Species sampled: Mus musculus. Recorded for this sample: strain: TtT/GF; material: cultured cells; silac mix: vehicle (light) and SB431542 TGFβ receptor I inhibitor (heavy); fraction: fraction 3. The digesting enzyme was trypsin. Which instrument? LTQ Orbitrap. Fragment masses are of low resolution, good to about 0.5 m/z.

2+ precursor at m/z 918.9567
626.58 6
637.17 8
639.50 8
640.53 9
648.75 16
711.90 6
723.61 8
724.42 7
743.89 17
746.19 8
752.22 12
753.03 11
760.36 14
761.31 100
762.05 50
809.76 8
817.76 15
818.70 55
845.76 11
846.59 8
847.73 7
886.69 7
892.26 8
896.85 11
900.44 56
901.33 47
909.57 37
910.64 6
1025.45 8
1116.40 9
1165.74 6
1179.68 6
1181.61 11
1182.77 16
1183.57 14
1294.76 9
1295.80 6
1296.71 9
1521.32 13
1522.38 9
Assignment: unknown